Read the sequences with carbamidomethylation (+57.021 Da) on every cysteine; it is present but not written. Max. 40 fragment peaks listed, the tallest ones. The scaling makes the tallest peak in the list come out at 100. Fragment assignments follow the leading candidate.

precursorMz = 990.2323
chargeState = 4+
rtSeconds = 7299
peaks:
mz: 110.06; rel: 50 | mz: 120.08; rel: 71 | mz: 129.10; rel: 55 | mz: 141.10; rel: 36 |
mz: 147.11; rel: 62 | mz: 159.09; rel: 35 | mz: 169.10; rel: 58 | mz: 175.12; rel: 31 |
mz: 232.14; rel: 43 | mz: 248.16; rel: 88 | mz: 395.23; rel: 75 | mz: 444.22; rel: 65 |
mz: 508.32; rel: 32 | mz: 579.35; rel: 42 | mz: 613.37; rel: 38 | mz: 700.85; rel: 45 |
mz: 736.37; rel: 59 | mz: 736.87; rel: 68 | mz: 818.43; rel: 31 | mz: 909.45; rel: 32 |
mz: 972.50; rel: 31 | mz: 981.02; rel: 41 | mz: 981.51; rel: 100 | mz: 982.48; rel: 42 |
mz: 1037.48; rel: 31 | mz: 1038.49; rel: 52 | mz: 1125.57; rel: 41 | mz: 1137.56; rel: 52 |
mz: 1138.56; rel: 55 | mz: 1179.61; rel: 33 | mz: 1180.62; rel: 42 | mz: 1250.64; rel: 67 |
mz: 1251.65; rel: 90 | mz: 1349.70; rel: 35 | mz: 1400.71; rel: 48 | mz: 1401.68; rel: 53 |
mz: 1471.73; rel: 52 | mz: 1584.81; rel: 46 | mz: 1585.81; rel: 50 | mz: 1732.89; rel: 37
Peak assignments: y1 +K (147.11) | y10 (1125.57) | y23++ (1251.65) | y1-H2O (129.10) | y16-NH3 (1732.89) | imm. F (120.08)
Top candidate: ASSAAPGYFAEYALGSDLHQDGGLLLNNPSALALHECK
Reliability: weak
Next best: none found
Neutral mass: 3956.900 Da

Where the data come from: Source species: Mus musculus. Proteins were subjected to digestion with trypsin. How were the spectra acquired? On Orbitrap Exploris 480, using HCD.